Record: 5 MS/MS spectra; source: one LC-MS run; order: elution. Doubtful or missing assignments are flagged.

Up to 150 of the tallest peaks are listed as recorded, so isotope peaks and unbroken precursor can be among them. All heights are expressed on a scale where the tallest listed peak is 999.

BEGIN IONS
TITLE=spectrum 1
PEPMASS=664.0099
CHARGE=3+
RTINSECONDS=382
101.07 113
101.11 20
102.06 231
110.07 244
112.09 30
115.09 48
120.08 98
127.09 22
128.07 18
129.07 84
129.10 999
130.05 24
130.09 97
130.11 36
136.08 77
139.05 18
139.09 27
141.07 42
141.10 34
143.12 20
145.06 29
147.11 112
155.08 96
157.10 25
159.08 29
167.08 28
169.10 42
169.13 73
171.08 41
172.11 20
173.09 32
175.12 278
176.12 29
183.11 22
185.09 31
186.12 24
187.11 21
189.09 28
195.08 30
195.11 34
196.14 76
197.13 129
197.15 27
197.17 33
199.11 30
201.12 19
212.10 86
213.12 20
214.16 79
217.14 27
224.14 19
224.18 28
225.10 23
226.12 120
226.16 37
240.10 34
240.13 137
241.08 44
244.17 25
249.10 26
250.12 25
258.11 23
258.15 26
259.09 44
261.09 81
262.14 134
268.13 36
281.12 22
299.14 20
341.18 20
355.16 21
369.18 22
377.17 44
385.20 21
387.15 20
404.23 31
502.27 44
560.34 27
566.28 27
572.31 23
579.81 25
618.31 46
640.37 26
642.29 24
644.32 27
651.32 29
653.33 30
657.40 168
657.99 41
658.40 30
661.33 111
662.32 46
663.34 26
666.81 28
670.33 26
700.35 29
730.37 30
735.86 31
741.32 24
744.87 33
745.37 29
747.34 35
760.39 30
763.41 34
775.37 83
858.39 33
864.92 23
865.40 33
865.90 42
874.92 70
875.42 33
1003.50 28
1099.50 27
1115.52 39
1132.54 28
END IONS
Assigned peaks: 101.07 = immonium Q; 101.11 = a1; 102.06 = immonium E; 129.10 = y1-H2O; 130.09 = y1-NH3; 130.11 = y1-H2O+i; 147.11 = y1; 189.09 = y3^2; 224.18 = b2-H2O; 262.14 = y2; 377.17 = y3; 502.27 = b4; 618.31 = y5; 730.37 = b6; 735.86 = y12-H2O^2; 744.87 = y12^2; 745.37 = y12^2+i; 747.34 = y6; 858.39 = y7-NH3; 865.90 = y14-H2O^2; 874.92 = y14^2; 875.42 = y14^2+i; 1003.50 = y8; 1115.52 = y9-NH3; 1132.54 = y9
Top hit: KLMEVEKEKQELQDDK - very likely, 90%
Precursor mass error: -0.5 ppm
Explained intensity: 37%
Neutral mass: 1989.008 Da

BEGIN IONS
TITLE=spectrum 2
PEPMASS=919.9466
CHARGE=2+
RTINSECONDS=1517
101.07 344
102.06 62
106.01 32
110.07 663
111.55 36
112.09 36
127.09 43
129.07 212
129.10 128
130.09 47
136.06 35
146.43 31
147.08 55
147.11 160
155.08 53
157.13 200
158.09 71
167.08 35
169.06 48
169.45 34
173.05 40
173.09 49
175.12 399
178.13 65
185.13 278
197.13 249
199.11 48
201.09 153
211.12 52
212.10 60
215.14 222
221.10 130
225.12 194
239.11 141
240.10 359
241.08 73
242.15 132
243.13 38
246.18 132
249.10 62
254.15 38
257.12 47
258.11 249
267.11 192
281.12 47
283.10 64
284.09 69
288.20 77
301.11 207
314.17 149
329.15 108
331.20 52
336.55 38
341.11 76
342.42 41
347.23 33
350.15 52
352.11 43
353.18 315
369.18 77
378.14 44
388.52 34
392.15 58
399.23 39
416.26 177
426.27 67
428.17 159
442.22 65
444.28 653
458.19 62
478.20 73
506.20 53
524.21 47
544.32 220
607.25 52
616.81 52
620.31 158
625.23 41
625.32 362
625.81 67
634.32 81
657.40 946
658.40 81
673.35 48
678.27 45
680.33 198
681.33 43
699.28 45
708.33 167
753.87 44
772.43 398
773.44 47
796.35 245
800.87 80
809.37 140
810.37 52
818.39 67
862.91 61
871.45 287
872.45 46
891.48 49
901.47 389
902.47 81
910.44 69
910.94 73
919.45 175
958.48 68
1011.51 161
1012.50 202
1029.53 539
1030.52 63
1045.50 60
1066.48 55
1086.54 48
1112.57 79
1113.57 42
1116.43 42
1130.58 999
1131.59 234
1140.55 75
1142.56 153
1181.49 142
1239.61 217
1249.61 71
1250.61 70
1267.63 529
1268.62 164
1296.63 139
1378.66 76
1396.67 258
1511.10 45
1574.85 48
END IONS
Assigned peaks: 101.07 = immonium Q; 102.06 = immonium E; 110.07 = immonium H; 112.09 = immonium R-NH3; 157.13 = a2; 158.09 = y1-NH3; 173.09 = internal AE-CO; 175.12 = y1; 185.13 = b2; 201.09 = internal AE; 211.12 = internal HT-CO; 221.10 = internal HT-H2O; 239.11 = internal HT; 240.10 = internal EQ-H2O; 242.15 = internal LQ; 249.10 = internal EH-H2O; 257.12 = internal QQ; 258.11 = internal EQ; 267.11 = internal EH; 288.20 = y2; 314.17 = b3; 329.15 = internal AEQ; 399.23 = y3-NH3; 416.26 = y3; 442.22 = b4; 458.19 = internal AEQE; 524.21 = internal EQEH; 544.32 = y4; 625.32 = y10-H2O^2; 634.32 = y10^2; 657.40 = y5; 658.40 = y5+i; 680.33 = a6; 708.33 = b6; 753.87 = y12-H2O^2; 772.43 = y6; 773.44 = y6+i; 809.37 = b7; 810.37 = b7+i; 818.39 = y13-H2O^2; 862.91 = y14^2; 901.47 = y7; 902.47 = y7+i; 910.44 = p-H2O^2; 910.94 = p-H2O^2+i; 1011.51 = y8-H2O; 1012.50 = y8-NH3; 1029.53 = y8; 1066.48 = b9; 1112.57 = y9-H2O; 1113.57 = y9-H2O+i; 1130.58 = y9; 1131.59 = y9+i; 1181.49 = b10; 1249.61 = y10-H2O; 1250.61 = y10-H2O+i; 1267.63 = y10; 1378.66 = y11-H2O; 1396.67 = y11
Top hit: IAEQEHTQEDLQQLR isolated at M+1 - very likely, 90%
Explained intensity: 62%
Neutral mass: 1837.879 Da (M+1 peak)

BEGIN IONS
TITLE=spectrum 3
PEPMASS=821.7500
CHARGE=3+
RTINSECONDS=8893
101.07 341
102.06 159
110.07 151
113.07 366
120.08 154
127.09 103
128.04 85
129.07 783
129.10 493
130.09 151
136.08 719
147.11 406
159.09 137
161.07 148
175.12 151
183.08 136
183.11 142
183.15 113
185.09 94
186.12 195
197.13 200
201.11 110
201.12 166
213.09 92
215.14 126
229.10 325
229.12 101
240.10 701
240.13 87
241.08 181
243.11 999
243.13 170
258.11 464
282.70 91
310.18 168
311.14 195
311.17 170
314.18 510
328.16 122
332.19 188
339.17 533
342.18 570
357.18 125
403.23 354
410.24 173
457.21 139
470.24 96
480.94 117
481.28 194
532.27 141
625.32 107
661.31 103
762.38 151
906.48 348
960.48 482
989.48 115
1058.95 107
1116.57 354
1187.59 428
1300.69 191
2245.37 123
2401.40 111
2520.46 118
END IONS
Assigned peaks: 101.07 = immonium Q; 102.06 = a1; 129.10 = y1-H2O; 130.09 = y1-NH3; 136.08 = immonium Y; 147.11 = y1; 240.10 = b2-H2O; 241.08 = b2-NH3; 258.11 = b2; 310.18 = y2; 339.17 = b3-H2O; 357.18 = b3; 625.32 = y5; 906.48 = y8
Top hit: EQVLEPMLNGTDKTPALISDYK isolated at M+1 - very likely, 90%
Explained intensity: 32%
Neutral mass: 2462.228 Da (M+1 peak)

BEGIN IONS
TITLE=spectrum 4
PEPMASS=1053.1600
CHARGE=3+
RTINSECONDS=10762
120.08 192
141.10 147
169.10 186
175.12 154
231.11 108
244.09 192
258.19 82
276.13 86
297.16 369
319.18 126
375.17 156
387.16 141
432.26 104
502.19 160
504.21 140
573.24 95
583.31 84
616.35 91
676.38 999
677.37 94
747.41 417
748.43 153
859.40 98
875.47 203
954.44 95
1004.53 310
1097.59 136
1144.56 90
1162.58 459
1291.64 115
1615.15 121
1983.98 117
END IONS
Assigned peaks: 120.08 = immonium F; 141.10 = internal AP-CO; 169.10 = internal AP; 175.12 = y1; 244.09 = internal QD; 276.13 = internal FQ; 297.16 = internal PAQ; 319.18 = y3; 375.17 = internal PYN; 387.16 = b3-H2O; 432.26 = y4; 502.19 = b4-H2O; 504.21 = internal PYNE; 676.38 = y6; 747.41 = y7; 859.40 = y16-NH3^2; 875.47 = y8; 1004.53 = y9; 1144.56 = y11-H2O; 1162.58 = y11; 1291.64 = y12
Top hit: EFQDAPYNEVTGAPAQFEGTEQAPFLGSR isolated at M+1 - very likely, 90%
Explained intensity: 80%
Neutral mass: 3156.458 Da (M+1 peak)

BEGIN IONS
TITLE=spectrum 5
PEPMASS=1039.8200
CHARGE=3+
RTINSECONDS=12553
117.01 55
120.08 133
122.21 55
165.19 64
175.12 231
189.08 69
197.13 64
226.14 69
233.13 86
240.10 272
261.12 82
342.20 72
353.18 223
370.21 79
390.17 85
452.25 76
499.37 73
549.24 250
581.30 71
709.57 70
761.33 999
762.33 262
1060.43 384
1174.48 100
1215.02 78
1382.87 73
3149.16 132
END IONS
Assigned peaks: 120.08 = immonium F; 175.12 = y1; 240.10 = b2-NH3; 342.20 = internal LVE; 353.18 = b3-NH3; 370.21 = b3; 452.25 = b4-NH3; 549.24 = y4; 581.30 = b5-NH3; 761.33 = y6; 762.33 = y6+i; 1060.43 = y9; 1174.48 = y10
Top hit: QQLVELVAEQADLEQTFNPSDPDC(cam)VDR isolated at M+1 - toss-up, 55%
Neutral mass: 3116.438 Da (M+1 peak)

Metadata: Sampled organism(s): Homo sapiens. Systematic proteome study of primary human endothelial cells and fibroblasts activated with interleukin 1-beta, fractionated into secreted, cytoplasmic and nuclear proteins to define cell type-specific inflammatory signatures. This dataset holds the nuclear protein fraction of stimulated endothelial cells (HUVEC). Cells stimulated with IL-1beta, fractionated into secreted, cytoplasmic and nuclear fractions; tryptic digests analysed by data-dependent bottom-up LC-MS/MS on a Q Exactive Orbitrap, label-free quantification with MaxQuant. Sample conditions: strain: HUVEC (primary human umbilical vein endothelial cells); material: endothelial cells; treatment: interleukin 1-beta; extract: nuclear protein fraction; method: label-free DDA, Q Exactive. Protease: trypsin. Method used for fragmentation: HCD.